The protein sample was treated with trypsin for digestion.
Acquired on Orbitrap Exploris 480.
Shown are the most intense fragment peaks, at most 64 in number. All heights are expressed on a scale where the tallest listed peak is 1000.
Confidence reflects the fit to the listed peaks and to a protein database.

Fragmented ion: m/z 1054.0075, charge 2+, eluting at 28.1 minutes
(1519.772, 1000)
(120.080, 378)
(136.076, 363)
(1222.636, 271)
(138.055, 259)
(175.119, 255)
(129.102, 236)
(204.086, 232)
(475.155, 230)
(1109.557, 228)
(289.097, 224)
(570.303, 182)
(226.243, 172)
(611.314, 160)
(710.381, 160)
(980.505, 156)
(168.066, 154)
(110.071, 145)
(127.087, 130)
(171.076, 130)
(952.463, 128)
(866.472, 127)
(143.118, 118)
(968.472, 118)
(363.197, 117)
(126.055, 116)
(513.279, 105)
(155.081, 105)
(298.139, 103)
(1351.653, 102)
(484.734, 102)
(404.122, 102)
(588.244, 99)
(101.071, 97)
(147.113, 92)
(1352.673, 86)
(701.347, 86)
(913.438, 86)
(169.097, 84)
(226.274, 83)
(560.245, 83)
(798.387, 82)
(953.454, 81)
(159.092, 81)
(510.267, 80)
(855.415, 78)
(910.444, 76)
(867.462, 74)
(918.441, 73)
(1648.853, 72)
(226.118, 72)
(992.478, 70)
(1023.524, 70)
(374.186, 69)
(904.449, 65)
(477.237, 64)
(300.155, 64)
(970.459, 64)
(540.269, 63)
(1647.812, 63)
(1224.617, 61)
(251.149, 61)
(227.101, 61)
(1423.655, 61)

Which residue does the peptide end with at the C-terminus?
Arginine, i.e. R.

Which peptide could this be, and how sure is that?
1. IADC[Carbamidomethyl]GAPAELENGVVTFSTR: 99%

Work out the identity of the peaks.
imm F (120.080), y(1) (175.119), internal GAP (226.118), internal C[Carbamidomethyl]GA (289.097), internal PAE (298.139), b(3) (300.155), y(3) (363.197), internal ADC[Carbamidomethyl]G (404.122), y(4) (510.267), internal PAELE (540.269), a(6) (560.245), b(6) (588.244), y(5) (611.314), y(6) (710.381), y(8) (866.472), y(9) (980.505), y(10) (1109.557), y(11) (1222.636), y(14) (1519.772)

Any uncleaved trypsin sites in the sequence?
The peptide contains none.

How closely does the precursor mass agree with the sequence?
That is an error of -2.2 ppm, since the calculated m/z is 1054.0099.

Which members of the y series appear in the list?
y1, y3, y4, y5, y6, y8, y9, y10, y11 and y14.

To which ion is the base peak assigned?
m/z 1519.772 = y(14); the last 14 residues (PAELENGVVTFSTR), charge 1+.